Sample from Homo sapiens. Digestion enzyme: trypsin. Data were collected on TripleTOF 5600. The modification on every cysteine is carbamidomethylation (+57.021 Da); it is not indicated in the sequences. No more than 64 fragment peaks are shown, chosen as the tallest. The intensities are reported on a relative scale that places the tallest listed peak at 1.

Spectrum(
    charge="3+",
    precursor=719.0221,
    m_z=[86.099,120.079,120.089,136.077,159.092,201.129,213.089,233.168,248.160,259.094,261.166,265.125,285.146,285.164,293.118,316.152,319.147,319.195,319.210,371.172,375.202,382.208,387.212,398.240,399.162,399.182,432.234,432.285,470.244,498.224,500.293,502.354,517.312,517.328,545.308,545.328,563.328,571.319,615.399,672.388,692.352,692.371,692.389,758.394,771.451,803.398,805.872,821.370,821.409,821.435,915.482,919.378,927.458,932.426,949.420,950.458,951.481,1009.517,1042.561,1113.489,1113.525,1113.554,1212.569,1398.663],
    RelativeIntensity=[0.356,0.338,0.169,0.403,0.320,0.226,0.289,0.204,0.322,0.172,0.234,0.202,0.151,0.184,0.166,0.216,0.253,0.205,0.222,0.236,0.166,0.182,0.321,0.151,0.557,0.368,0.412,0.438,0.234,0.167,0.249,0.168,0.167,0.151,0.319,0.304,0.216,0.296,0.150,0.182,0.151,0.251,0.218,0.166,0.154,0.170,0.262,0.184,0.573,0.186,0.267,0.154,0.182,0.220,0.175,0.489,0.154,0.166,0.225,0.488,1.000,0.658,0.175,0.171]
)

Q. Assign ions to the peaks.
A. 248.16 -> y2, 319.20 -> y3, 432.29 -> y4, 563.33 -> y5, 692.37 -> y6, 821.41 -> y7, 950.46 -> y8, 1113.53 -> y9, 1212.57 -> y10, 1398.66 -> y11, 805.87 -> y13 2+, 375.20 -> b3, 545.31 -> b5, 803.40 -> y7-H2O, 932.43 -> y8-H2O, 233.17 -> a2, 517.31 -> a5, 382.21 -> int(NGIP), 86.10 -> immonium L/I, 120.08 -> immonium F, 136.08 -> immonium Y, 159.09 -> immonium W

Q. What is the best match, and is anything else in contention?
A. IFNGIPDWVYEEEMLATK
Match probability: 0.99
Alternatives: none in contention

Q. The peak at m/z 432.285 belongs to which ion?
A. Peak at m/z 432.285, assigned y4: the last 4 residues (LATK), charge 1+.

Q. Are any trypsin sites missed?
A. None present.

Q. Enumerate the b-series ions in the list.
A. b3 and b5.